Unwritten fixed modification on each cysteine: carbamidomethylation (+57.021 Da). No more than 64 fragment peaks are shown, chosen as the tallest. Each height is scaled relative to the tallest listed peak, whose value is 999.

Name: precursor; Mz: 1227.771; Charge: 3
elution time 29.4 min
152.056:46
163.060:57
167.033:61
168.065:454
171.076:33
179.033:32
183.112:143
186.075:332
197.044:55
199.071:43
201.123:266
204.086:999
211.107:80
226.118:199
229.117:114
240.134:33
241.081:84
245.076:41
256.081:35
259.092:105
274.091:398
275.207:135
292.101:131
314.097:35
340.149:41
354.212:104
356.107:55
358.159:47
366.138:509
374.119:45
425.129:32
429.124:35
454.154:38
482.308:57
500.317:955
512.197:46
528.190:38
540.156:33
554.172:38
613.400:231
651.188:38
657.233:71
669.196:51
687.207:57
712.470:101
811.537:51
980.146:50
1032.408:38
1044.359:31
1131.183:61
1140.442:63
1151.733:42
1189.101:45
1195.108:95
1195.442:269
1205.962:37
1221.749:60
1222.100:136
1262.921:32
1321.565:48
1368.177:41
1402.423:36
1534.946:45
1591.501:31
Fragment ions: 201.123: a2; 211.107: b2-H2O; 229.117: b2; 275.207: y2; 340.149: b3-H2O; 354.212: int PQK; 356.107: int EED-H2O; 358.159: b3; 374.119: int EED; 482.308: y4-H2O; 500.317: y4; 613.400: y5; 712.470: y6; 811.537: y7; 1032.408: y17++; 1044.359: b9-H3PO4; 1140.442: y19++; 1151.733: y28+++; 1195.108: p-H3PO4+++; 1195.442: p-H3PO4+++ isotope; 1205.962: y20++; 1222.100: p-NH3+++; 1402.423: b11
Top candidate: EVEEDS(+79.97)EDEEMSEDEEDDS(+79.97)S(+79.97)GEEVVIPQKK
Match probability: 0.65
Close rivals: EVEEDS(+79.97)EDEEMS(+79.97)EDEEDDSS(+79.97)GEEVVIPQKK (0.10); EVEEDS(+79.97)EDEEMS(+79.97)EDEEDDS(+79.97)SGEEVVIPQKK (0.10); another sequence or form (0.15)
Too few site-determining ions to place the modification firmly.

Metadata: Digested with trypsin. These are HCD spectra.